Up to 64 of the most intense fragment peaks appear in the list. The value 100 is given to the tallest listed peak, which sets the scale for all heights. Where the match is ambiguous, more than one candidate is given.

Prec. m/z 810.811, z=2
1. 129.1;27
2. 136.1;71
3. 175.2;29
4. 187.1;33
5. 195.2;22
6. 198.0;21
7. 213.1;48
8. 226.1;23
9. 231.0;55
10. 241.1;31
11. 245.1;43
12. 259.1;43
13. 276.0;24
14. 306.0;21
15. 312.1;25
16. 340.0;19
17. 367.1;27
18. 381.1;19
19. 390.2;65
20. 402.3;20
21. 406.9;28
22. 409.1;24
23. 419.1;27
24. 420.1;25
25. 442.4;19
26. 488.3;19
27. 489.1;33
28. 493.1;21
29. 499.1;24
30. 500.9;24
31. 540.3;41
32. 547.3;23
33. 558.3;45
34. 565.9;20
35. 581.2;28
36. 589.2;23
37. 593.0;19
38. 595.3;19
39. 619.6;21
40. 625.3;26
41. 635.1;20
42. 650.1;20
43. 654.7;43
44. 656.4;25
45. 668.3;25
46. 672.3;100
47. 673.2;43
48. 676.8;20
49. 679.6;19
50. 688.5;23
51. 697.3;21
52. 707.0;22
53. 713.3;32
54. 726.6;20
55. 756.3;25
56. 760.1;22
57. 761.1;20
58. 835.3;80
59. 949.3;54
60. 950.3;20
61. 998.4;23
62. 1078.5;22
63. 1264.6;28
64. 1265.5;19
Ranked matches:
1. EEADENYNS(+79.97)VNTR (very high)
Modifications: phosphorylation on S9 | Elemental formula: C61H94N19O31P | Calculated monoisotopic mass: 1619.6101 Da | Source protein: Syntaxin-4 (Stx4, P70452) | Species: Mus musculus | Measured neutral mass: 1619.607 Da | Order not shown by the fragments: A3-N8
Assigned peaks:
1. 129.1;27 <unknown>
2. 136.1;71 <imm(Y)>
3. 175.2;29 <y1>
4. 187.1;33 <unknown>
5. 195.2;22 <unknown>
6. 198.0;21 <unknown>
7. 213.1;48 <unknown>
8. 226.1;23 <unknown>
9. 231.0;55 <a2>
10. 241.1;31 <b2-H2O>
11. 245.1;43 <unknown>
12. 259.1;43 <b2>
13. 276.0;24 <y2>
14. 306.0;21 <unknown>
15. 312.1;25 <b3-H2O>
16. 340.0;19 <unknown>
17. 367.1;27 <unknown>
18. 381.1;19 <unknown>
19. 390.2;65 <y3>
20. 402.3;20 <unknown>
21. 406.9;28 <unknown>
22. 409.1;24 <unknown>
23. 419.1;27 <unknown>
24. 420.1;25 <unknown>
25. 442.4;19 <unknown>
26. 488.3;19 <unknown>
27. 489.1;33 <y4>
28. 493.1;21 <unknown>
29. 499.1;24 <unknown>
30. 500.9;24 <unknown>
31. 540.3;41 <unknown>
32. 547.3;23 <unknown>
33. 558.3;45 <y5-H3PO4>
34. 565.9;20 <unknown>
35. 581.2;28 <unknown>
36. 589.2;23 <unknown>
37. 593.0;19 <unknown>
38. 595.3;19 <unknown>
39. 619.6;21 <unknown>
40. 625.3;26 <unknown>
41. 635.1;20 <unknown>
42. 650.1;20 <unknown>
43. 654.7;43 <unknown>
44. 656.4;25 <y5>
45. 668.3;25 <unknown>
46. 672.3;100 <y6-H3PO4>
47. 673.2;43 <y6-H3PO4 isotope>
48. 676.8;20 <unknown>
49. 679.6;19 <unknown>
50. 688.5;23 <unknown>
51. 697.3;21 <unknown>
52. 707.0;22 <unknown>
53. 713.3;32 <unknown>
54. 726.6;20 <unknown>
55. 756.3;25 <unknown>
56. 760.1;22 <unknown>
57. 761.1;20 <unknown>
58. 835.3;80 <y7-H3PO4>
59. 949.3;54 <y8-H3PO4>
60. 950.3;20 <y8-H3PO4 isotope>
61. 998.4;23 <unknown>
62. 1078.5;22 <y9-H3PO4>
63. 1264.6;28 <y11-H3PO4>
64. 1265.5;19 <y11-H3PO4 isotope>

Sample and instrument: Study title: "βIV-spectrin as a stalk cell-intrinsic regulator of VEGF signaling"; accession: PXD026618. Species: Mus musculus. Conditions of this sample: material: endothelial cells; extract: phosphopeptide enrichment, TiO2. Run on Orbitrap Fusion Lumos. Fragments were measured at unit resolution, so match them within 0.5 m/z.